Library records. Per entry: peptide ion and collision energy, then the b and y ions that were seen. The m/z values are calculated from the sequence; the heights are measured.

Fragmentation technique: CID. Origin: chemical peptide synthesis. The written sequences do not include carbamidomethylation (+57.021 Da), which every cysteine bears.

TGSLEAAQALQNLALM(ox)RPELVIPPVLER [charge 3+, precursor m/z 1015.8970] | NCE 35
304.162 1 <y2>
359.193 3 <b4>
412.255 2 <y7++>
417.246 5 <y3>
461.790 3 <y8++>
488.235 6 <b5>
516.314 2 <y4>
518.332 1 <y9++>
559.272 6 <b6>
582.853 2 <y10++>
613.367 2 <y5>
630.309 15 <b7>
631.379 1 <y11++>
709.430 87 <y12++>
710.420 81 <y6>
758.368 8 <b8>
782.948 64 <y13++>
823.504 20 <y7>
829.405 13 <b9>
839.490 79 <y14++>
875.008 69 <y15++>
892.970 21 <b17++>
922.572 16 <y8>
931.550 20 <y16++>
941.496 12 <b18++>
942.489 24 <b10>
988.572 95 <y17++>
1006.018 23 <b19++>
1035.656 12 <y9>
1052.601 83 <y18++>
1062.560 16 <b20++>
1070.548 35 <b11>
1109.143 98 <y19++>
1112.094 44 <b21++>
1144.662 100 <y20++>
1168.636 87 <b22++>
1184.591 16 <b12>
1208.691 81 <y21++>
1217.162 12 <b23++>
1244.209 21 <y22++>
1261.751 40 <y11>
1265.688 2 <b24++>
1279.728 58 <y23++>
1297.675 17 <b13>
1315.223 9 <b25++>
1344.249 31 <y24++>
1368.712 26 <b14>
1371.765 2 <b26++>
1400.791 7 <y25++>
1436.286 3 <b27++>
1444.307 3 <y26++>
1472.818 3 <y27++>
1481.796 19 <b15>
1628.831 15 <b16>
1749.009 1 <y15>
1784.932 3 <b17>
1862.093 2 <y16>

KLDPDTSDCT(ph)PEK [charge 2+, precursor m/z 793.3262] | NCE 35
242.186 3 <b2>
276.155 3 <y2>
357.213 97 <b3>
373.208 34 <y3>
458.660 2 <y7++>
509.183 3 <y8++>
516.719 4 <b9++>
569.293 24 <b5>
607.226 2 <b10++>
615.223 14 <y10++>
655.752 1 <b11++>
670.341 6 <b6>
672.737 7 <y11++>
714.253 23 <y5>
720.273 5 <b12++>
729.279 13 <y12++>
757.373 9 <b7>
829.280 3 <y6>
872.400 37 <b8>
916.312 13 <y7>
1017.359 15 <y8>
1032.430 5 <b9>
1132.386 14 <y9>
1213.444 5 <b10>
1229.439 100 <y10>
1344.466 9 <y11>
1439.540 7 <b12>
1457.550 6 <y12>

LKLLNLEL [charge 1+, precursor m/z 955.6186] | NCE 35
355.270 6 <b3>
374.229 2 <y3>
468.354 12 <b4>
488.271 1 <y4>
582.397 19 <b5>
601.356 6 <y5>
695.481 71 <b6>
714.440 11 <y6>
824.524 100 <b7>
842.535 14 <y7>

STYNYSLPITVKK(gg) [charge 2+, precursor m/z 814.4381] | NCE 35
261.156 5 <y1>
389.251 21 <y2>
466.193 3 <b4>
488.319 5 <y3>
589.367 18 <y4>
629.257 11 <b5>
638.867 6 <y10++>
702.451 3 <y5>
716.289 3 <b6>
720.398 12 <y11++>
770.922 1 <y12++>
799.504 100 <y6>
829.373 7 <b7>
912.588 19 <y7>
999.620 39 <y8>
1039.510 4 <b9>
1140.557 1 <b10>
1162.683 12 <y9>
1239.626 4 <b11>
1276.726 5 <y10>
1367.721 3 <b12>

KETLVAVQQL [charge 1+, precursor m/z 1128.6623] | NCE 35
359.193 1 <b3>
388.219 2 <y3>
472.277 2 <b4>
558.325 3 <y5>
571.345 32 <b5>
642.382 30 <b6>
657.393 6 <y6>
741.451 100 <b7>
770.477 5 <y7>
869.509 54 <b8>
871.525 4 <y8>
997.568 75 <b9>
1000.567 2 <y9>

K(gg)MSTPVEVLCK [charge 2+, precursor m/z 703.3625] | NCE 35
307.143 11 <y2>
374.186 33 <b2>
420.228 19 <y3>
444.218 2 <b7++>
461.218 16 <b3>
473.257 1 <y8++>
493.752 3 <b8++>
519.296 16 <y4>
562.265 28 <b4>
630.310 4 <b10++>
648.339 11 <y5>
659.318 4 <b5>
747.407 3 <y6>
758.387 6 <b6>
844.460 71 <y7>
887.429 7 <b7>
945.507 24 <y8>
986.498 17 <b8>
1032.539 100 <y9>
1099.582 12 <b9>
1163.580 7 <y10>
1259.612 8 <b10>

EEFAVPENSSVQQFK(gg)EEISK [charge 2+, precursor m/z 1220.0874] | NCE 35
406.161 2 <b3>
476.271 2 <y4>
477.198 4 <b4>
576.266 6 <b5>
605.314 4 <y5>
819.410 2 <y13++>
847.452 7 <y6>
932.458 100 <y15++>
982.455 14 <b16++>
994.520 7 <y7>
1003.437 1 <b9>
1017.511 6 <y17++>
1091.045 6 <y18++>
1122.579 6 <y8>
1155.566 1 <y19++>
1189.537 2 <b11>
1250.638 10 <y9>
1349.706 4 <y10>
1436.738 7 <y11>
1445.654 1 <b13>
1523.770 8 <y12>
1592.723 1 <b14>
1637.813 6 <y13>
1766.856 1 <y14>
1834.861 2 <b15>
1863.908 91 <y15>
1962.977 1 <y16>
1963.903 2 <b16>

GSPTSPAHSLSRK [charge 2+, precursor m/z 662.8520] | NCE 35
430.193 6 <b5>
448.259 6 <y8++>
491.775 9 <y9++>
503.330 3 <y4>
527.246 15 <b6>
590.362 38 <y5>
590.825 100 <y11++>
634.341 12 <y12++>
727.421 6 <y6>
735.342 6 <b8>
822.374 3 <b9>
895.511 41 <y8>
982.543 9 <y9>
1083.591 9 <y10>

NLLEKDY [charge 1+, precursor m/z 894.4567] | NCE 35
341.218 21 <b3>
425.203 31 <y3>
470.261 28 <b4>
554.246 26 <y4>
598.356 9 <b5>
667.330 21 <y5>
713.383 100 <b6>
780.414 6 <y6>

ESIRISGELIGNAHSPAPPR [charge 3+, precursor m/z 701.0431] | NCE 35
217.082 1 <b2>
243.637 4 <b4++>
269.161 3 <y5++>
272.172 4 <y2>
300.179 3 <b5++>
312.677 9 <y6++>
330.166 4 <b3>
343.695 5 <b6++>
369.224 20 <y3>
372.206 35 <b7++>
381.206 13 <y7++>
416.725 4 <y8++>
436.727 5 <b8++>
440.262 10 <y4>
473.746 9 <y9++>
486.267 4 <b4>
493.269 50 <b9++>
502.257 17 <y10++>
537.314 100 <y5>
549.811 7 <b10++>
558.799 16 <y11++>
578.322 13 <b11++>
599.351 9 <b5>
615.341 23 <y12++>
624.346 85 <y6>
635.344 9 <b12++>
670.862 21 <b13++>
679.862 46 <y13++>
686.383 29 <b6>
708.373 3 <y14++>
739.392 44 <b14++>
743.405 16 <b7>
751.889 16 <y15++>
761.405 49 <y7>
782.908 76 <b15++>
808.431 11 <y16++>
831.434 8 <b16++>
832.442 12 <y8>
866.952 34 <b17++>
872.447 30 <b8>
886.482 17 <y17++>
915.479 8 <b18++>
943.024 17 <y18++>
946.485 8 <y9>
964.005 8 <b19++>
985.531 45 <b9>
986.540 22 <y19++>
1003.507 29 <y10>
1098.615 22 <b10>
1116.591 5 <y11>
1155.637 7 <b11>
1229.675 1 <y12>
1269.680 7 <b12>
1340.717 22 <b13>
1477.776 1 <b14>

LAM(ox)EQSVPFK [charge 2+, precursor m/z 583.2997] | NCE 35
185.128 2 <b2>
294.181 4 <y2>
332.164 2 <b3>
353.200 1 <y6++>
391.234 100 <y3>
461.206 4 <b4>
490.302 13 <y4>
491.239 43 <y8++>
526.758 8 <y9++>
577.334 1 <y5>
589.265 4 <b5>
676.297 8 <b6>
705.393 8 <y6>
775.365 36 <b7>
834.436 16 <y7>
981.471 11 <y8>
1019.487 3 <b9>
1052.508 2 <y9>